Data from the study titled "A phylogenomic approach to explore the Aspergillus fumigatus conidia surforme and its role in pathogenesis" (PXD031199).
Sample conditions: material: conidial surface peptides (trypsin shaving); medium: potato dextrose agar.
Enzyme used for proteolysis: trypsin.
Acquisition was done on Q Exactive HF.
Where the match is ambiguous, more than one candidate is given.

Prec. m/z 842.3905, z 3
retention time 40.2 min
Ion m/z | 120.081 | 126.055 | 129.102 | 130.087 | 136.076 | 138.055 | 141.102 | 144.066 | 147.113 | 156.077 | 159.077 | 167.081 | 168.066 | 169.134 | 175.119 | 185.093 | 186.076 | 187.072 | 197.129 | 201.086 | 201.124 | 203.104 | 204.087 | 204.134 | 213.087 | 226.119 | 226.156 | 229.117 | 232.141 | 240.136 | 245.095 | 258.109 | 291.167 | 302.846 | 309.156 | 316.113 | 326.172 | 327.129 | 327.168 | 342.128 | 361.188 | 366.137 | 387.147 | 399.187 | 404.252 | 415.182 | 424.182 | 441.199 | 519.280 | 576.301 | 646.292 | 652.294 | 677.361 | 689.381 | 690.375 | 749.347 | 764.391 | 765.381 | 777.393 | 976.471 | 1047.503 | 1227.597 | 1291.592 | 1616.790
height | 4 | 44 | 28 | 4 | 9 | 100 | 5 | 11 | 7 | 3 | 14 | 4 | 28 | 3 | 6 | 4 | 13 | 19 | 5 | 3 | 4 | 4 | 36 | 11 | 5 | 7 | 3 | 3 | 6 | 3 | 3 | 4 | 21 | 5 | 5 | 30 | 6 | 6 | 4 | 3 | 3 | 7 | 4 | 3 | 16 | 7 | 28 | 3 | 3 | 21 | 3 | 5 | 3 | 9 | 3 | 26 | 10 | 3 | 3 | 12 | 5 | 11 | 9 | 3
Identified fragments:
175.119  y(1)
232.141  y(2)
361.188  y(3)
677.361  y(6)
764.391  y(7)
976.471  y(9)
1047.503  y(10)
1291.592  y(12)
646.292  y(12)^2
187.072  b(2)
316.113  b(3)
415.182  b(4)
1227.597  y(12)-CH4SO
159.077  a(2)
ID: DAEVAPPNDPIDPM[Oxidation]APDSSTKEGR (confidence 85%); or DAEVAPPNDPLDPM[Oxidation]APDSSTKEGR (confidence 15%)
PTMs: oxidation on M14
Precursor error: +4.3 ppm
Share of listed intensity explained: 20%
Observed mass: 2524.150 Da
Stretches of unproven order: D1-A2, A5-D12, P13-M14, P16-D17, S19-K21